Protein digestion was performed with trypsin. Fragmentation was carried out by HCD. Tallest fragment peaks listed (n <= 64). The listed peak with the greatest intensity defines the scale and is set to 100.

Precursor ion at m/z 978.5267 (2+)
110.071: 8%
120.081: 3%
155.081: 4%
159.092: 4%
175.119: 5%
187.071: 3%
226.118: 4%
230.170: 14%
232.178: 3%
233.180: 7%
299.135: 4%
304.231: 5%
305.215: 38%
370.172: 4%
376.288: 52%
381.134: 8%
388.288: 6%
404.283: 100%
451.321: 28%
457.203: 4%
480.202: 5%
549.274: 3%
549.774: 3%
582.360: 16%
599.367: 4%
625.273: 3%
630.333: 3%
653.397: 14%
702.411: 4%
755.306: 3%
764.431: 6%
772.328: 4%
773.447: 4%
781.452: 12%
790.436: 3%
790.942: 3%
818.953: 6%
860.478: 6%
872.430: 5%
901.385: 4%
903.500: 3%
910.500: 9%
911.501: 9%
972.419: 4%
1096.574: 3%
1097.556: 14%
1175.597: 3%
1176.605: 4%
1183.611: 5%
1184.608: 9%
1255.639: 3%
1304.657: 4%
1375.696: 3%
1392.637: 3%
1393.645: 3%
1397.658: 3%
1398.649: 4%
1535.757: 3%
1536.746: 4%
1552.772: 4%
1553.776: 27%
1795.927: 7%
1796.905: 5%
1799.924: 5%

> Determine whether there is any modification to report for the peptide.
Yes; a TMTpro tag on the N-terminus and a TMTpro tag on K12.

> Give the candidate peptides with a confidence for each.
[TMTpro]-VPSNASWEQAMK[TMTpro] 0.99

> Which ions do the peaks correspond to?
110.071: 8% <n/a>
120.081: 3% <n/a>
155.081: 4% <n/a>
159.092: 4% <immonium W>
175.119: 5% <n/a>
187.071: 3% <n/a>
226.118: 4% <n/a>
230.170: 14% <n/a>
232.178: 3% <n/a>
233.180: 7% <n/a>
299.135: 4% <int(PSN)>
304.231: 5% <n/a>
305.215: 38% <tag ion>
370.172: 4% <int(PSNA)>
376.288: 52% <a1>
381.134: 8% <n/a>
388.288: 6% <n/a>
404.283: 100% <b1>
451.321: 28% <y1>
457.203: 4% <int(PSNAS)>
480.202: 5% <n/a>
549.274: 3% <n/a>
549.774: 3% <n/a>
582.360: 16% <y2>
599.367: 4% <n/a>
625.273: 3% <n/a>
630.333: 3% <n/a>
653.397: 14% <y3>
702.411: 4% <b4>
755.306: 3% <n/a>
764.431: 6% <y4-NH3>
772.328: 4% <n/a>
773.447: 4% <b5>
781.452: 12% <y4>
790.436: 3% <n/a>
790.942: 3% <n/a>
818.953: 6% <n/a>
860.478: 6% <b6>
872.430: 5% <n/a>
901.385: 4% <n/a>
903.500: 3% <n/a>
910.500: 9% <y5>
911.501: 9% <y5 isotope>
972.419: 4% <n/a>
1096.574: 3% <y6>
1097.556: 14% <n/a>
1175.597: 3% <b8>
1176.605: 4% <n/a>
1183.611: 5% <y7>
1184.608: 9% <n/a>
1255.639: 3% <n/a>
1304.657: 4% <n/a>
1375.696: 3% <n/a>
1392.637: 3% <n/a>
1393.645: 3% <n/a>
1397.658: 3% <n/a>
1398.649: 4% <n/a>
1535.757: 3% <y11-NH3>
1536.746: 4% <n/a>
1552.772: 4% <y11>
1553.776: 27% <n/a>
1795.927: 7% <n/a>
1796.905: 5% <n/a>
1799.924: 5% <n/a>

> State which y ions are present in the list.
y1, y2, y3, y4, y5, y6, y7 and y11.

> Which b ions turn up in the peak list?
b1, b4, b5, b6 and b8.

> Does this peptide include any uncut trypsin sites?
There are none.